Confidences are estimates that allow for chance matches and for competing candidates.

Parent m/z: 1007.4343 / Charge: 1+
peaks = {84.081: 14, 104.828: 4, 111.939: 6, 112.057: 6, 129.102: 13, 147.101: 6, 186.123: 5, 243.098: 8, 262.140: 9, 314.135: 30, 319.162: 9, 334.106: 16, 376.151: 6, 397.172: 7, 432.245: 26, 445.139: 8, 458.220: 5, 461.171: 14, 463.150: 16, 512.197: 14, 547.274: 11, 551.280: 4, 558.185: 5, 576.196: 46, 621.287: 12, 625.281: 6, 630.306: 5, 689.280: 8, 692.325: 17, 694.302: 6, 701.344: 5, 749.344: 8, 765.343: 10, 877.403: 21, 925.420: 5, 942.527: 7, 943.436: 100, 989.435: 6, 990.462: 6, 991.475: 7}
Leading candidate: [Acetyl]-AEAM[Oxidation]DLGKD (99%)
Modifications: acetylation on the N-terminus and oxidation on M4; Elemental formula: C40H66N10O18S; Explained intensity: 73%; Bonds covered: 6 of 8; Source protein: Telomeric repeat-binding factor 2-interacting protein 1 (TERF2IP, Q9NYB0); Residues: 2-10; Measured neutral mass: 1006.427 Da; Order not shown by the fragments: A1-E2, K8-D9
Peak annotations:
84.081	K-NH3 immonium
243.098	b2
262.140	y2
314.135	b3
319.162	y3
334.106	AM[Oxidation]D internal
376.151	M[Oxidation]DL internal
397.172	b4-CH4SO
432.245	y4
461.171	b4
463.150	EAM[Oxidation]D internal
512.197	b5-CH4SO
547.274	y5
558.185	b5-H2O
576.196	b5
625.281	b6-CH4SO
630.306	y6-CH4SO
689.280	b6
694.302	y6
701.344	y7-CH4SO
765.343	y7
943.436	prec-CH4SO
989.435	prec-H2O

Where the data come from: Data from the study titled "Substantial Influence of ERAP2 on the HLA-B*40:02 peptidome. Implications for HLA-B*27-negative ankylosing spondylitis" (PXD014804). This one is from Homo sapiens. Recorded for this sample: strain: HMy2.C1R transfected with HLA-B*40:02; material: B lymphoblastoid cells; extract: HLA class I-bound peptides (W6/32 immunoaffinity, acid elution). These are peptides measured without any protease digest. Which instrument and fragmentation? Q Exactive and HCD.